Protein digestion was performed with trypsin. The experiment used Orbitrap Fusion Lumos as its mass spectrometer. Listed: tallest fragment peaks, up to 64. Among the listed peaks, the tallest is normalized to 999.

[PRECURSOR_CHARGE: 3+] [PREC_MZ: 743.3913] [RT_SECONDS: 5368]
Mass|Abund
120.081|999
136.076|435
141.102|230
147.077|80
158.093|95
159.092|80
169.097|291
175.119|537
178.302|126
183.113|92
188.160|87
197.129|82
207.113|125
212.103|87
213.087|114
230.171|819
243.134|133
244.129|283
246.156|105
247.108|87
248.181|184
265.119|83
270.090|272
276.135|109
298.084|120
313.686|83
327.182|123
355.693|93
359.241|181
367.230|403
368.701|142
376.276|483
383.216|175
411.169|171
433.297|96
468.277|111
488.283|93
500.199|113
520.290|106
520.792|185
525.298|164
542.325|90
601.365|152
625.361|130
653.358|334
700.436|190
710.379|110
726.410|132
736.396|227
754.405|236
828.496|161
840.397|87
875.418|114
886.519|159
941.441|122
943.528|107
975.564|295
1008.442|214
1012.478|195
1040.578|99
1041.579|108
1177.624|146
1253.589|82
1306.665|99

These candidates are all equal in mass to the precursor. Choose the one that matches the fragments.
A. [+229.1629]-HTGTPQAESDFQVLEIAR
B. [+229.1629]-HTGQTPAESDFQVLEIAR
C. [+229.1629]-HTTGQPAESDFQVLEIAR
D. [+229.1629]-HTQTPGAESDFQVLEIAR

B, [+229.1629]-HTGQTPAESDFQVLEIAR.

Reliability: 99%
Ion assignments:
175.119  y1
246.156  y2
359.241  y3
488.283  y4
601.365  y5
700.436  y6
828.496  y7
975.564  y8
1177.624  y10
1306.665  y11
367.230  b1
468.277  b2
525.298  b3
653.358  b4
327.182  b4^2+
754.405  b5
1253.589  b10
158.093  y1-17
736.396  b5-18
368.701  b5-18^2+
625.361  a4
726.410  a5
141.102  int(PA-28)
169.097  int(PA)
243.134  int(LE)
276.135  int(FQ)
500.199  int(PAESD)
120.081  imm F
230.171  tag ion